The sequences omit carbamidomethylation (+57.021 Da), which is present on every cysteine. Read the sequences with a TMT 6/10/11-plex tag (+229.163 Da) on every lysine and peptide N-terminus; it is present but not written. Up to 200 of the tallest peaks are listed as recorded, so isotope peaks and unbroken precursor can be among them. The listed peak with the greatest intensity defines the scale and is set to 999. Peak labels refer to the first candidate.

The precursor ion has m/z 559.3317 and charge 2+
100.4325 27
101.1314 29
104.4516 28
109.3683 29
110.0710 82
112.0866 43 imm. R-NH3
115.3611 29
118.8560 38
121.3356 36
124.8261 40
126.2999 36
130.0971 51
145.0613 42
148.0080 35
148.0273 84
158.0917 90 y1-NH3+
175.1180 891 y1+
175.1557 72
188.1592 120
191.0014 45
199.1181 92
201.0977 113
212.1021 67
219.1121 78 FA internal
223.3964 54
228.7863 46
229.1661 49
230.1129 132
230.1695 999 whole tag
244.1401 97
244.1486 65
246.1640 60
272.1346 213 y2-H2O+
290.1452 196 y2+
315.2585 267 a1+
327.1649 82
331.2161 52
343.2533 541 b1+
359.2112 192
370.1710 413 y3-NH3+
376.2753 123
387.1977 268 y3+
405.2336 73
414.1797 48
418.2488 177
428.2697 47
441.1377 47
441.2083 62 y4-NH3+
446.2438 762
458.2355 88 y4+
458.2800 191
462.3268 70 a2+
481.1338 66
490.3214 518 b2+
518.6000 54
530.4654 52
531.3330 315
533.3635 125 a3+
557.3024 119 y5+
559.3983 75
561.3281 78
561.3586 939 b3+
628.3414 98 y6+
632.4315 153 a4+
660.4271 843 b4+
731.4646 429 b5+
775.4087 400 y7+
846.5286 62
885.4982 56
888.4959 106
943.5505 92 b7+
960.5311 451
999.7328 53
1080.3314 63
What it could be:
#1 LFAVAPN[Deamidated]R	almost certain, 98%
PTMs: deamidation on N7
Elemental formula: C49[13C]4H85N12[15N]O13
Error: -0.5 ppm
Matched intensity: 62%
Cleavages seen: 7 of 7
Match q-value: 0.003
Organism: Mus musculus
Measured neutral mass: 1116.649 Da
Residues the ladder does not order: none

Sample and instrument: Sampled organism(s): Mus musculus. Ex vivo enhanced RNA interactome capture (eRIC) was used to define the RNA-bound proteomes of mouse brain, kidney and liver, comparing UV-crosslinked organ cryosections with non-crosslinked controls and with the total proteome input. Sample details: strain: C57BL/6J; genotype: wild type. Enzymatic digestion was performed using trypsin. Data were collected on Orbitrap Fusion Lumos.